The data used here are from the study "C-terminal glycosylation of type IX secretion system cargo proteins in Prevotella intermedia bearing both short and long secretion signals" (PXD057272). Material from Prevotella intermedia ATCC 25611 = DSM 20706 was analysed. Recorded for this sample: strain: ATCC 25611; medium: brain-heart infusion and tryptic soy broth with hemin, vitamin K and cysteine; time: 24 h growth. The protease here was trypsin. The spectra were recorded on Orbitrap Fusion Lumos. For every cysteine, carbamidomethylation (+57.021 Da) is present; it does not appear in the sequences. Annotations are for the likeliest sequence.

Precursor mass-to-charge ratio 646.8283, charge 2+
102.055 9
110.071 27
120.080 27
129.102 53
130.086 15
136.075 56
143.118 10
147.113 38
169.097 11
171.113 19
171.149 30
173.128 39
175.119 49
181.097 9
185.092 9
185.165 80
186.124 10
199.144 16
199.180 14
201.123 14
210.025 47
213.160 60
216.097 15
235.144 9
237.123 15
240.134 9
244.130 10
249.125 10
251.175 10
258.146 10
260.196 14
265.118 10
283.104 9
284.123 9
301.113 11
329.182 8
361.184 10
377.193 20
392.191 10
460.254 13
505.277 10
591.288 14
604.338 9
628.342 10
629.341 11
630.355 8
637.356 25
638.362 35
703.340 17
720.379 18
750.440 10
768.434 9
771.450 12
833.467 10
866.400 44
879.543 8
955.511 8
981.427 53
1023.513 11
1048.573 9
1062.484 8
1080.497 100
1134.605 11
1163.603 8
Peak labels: [(175.119, "y(1)+"), (361.184, "y(3)+"), (460.254, "y(4)+"), (703.340, "y(6)+"), (866.400, "y(7)+"), (981.427, "y(8)+"), (1080.497, "y(9)+"), (213.160, "b(2)+"), (1062.484, "y(9)-H2O+"), (185.165, "a(2)+"), (102.055, "imm E"), (136.075, "imm Y")]
Sequences that fit:
1. LVVDYNEVADR	low
2. IVVDYNEVADR	low
Precursor neutral mass: 1291.642 Da